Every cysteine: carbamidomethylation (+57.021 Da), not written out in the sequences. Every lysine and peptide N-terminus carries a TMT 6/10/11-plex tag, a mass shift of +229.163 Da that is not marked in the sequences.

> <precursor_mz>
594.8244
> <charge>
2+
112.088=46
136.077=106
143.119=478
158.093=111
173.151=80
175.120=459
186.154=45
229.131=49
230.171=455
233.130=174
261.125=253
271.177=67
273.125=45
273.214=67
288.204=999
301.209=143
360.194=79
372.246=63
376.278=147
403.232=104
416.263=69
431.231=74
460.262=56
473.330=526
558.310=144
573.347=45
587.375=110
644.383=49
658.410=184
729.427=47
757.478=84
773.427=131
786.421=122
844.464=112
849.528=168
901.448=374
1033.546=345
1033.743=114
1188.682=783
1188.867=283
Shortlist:
1. AAGELDDIR: near certain
Modified residues: only the fixed ones
Elemental formula: C47[13C]4H86N13[15N]O18
Theoretical neutral mass: 1187.6349 Da
Error: -0.6 ppm
Explained intensity: 40%
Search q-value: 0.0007
Protein: Acetoin:2,6-dichlorophenolindophenol oxidoreductase subunit alpha (acoA, P27745)
Location: 264-272
Neutral mass: 1187.634 Da
Order taken from the database: G3-E4, L5-D6
Fragment annotation: Imm-R-NH3 = 112.088 | y1-NH3 = 158.093 | y1 = 175.120 | cleaved tag = 230.171 | y2-NH3 = 271.177 | a1 = 273.214 | y2 = 288.204 | b1 = 301.209 | b2 = 372.246 | y3 = 403.232 | b4 = 558.310 | b6 = 786.421 | b7 = 901.448

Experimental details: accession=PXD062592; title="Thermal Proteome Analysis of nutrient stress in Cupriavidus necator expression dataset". The material is from Cupriavidus necator H16. The digest was prepared with trypsin. The measurements were made on Q Exactive. Fragments with a clear isotope pattern were recalculated as singly charged ions.